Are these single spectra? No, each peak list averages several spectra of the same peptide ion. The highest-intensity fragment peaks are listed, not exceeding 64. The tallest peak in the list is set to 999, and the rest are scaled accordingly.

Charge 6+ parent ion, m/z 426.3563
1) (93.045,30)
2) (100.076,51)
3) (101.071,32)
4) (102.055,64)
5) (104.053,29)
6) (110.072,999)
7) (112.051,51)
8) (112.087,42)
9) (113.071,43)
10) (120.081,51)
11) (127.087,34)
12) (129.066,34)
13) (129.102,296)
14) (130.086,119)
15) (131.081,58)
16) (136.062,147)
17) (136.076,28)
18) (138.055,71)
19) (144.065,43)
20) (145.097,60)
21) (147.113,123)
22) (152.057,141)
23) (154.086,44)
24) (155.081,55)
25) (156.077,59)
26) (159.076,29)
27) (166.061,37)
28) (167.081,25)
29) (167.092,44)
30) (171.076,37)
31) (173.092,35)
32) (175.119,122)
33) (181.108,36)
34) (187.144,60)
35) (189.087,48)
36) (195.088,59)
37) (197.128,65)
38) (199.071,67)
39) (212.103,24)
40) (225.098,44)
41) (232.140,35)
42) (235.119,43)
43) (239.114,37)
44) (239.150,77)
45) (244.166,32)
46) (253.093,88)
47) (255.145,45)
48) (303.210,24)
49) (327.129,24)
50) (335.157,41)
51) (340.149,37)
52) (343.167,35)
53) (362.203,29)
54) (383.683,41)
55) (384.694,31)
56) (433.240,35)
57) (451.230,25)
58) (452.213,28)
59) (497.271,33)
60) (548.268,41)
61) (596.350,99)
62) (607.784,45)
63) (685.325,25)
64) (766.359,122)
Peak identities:
147.113: y1
362.203: y4
433.240: y5
548.268: y6
685.325: y7
343.167: y7²⁺
173.092: b2
129.102: y1-H2O
130.086: y1-NH3
155.081: b2-H2O
145.097: a2
102.055: imm E
110.072: imm H
Call: ATDTLTHATAHAHEHGH[+79.9663]HDAGGTK
Match confidence: 90%
Mods: phosphorylation on H17
Molecular formula: C102H154N37O39P
Matched intensity: 42%
Cleavages seen: 6 of 23

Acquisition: The sample derives from Escherichia coli. Which fragmentation method? HCD.